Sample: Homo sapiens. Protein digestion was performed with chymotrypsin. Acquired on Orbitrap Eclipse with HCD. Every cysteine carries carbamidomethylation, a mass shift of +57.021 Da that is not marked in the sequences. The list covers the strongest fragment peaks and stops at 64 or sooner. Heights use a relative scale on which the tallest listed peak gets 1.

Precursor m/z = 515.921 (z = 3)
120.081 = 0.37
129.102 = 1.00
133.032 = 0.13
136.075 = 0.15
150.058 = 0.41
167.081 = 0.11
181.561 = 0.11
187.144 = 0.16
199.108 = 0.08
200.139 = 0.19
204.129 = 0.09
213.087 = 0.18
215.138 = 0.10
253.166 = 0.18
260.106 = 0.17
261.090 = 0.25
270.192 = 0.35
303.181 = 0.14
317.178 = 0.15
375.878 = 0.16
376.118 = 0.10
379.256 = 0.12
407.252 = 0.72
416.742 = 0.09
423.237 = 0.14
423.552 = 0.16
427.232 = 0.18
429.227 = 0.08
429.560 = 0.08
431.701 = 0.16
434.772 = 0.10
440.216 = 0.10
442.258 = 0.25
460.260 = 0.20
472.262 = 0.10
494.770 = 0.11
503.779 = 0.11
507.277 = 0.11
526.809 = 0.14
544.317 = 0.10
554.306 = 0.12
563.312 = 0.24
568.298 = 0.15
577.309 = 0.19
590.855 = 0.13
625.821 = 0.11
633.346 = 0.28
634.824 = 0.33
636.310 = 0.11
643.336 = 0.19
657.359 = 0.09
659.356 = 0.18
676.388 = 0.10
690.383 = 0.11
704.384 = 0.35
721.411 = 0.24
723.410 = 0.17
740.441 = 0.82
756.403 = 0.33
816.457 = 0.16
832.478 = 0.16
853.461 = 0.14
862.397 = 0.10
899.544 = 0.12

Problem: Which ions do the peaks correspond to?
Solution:
120.081	Imm-F
150.058	y1
204.129	b3++
253.166	b2-NH3
260.106	y2-H2O
261.090	y2-NH3
270.192	b2
317.178	b5++
376.118	y3-NH3
379.256	a3
407.252	b3
416.742	b7++
460.260	b8++
494.770	b9-H2O++
503.779	b9++
577.309	b10++
625.821	b11-H2O++
633.346	b5
634.824	b11++
676.388	a6
704.384	b6
832.478	b7

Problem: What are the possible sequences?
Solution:
  LRHPEAKSSFDQM (prob. 99%)

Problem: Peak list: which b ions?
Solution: b2, b3, b5, b6, b7, b8, b9, b10 and b11.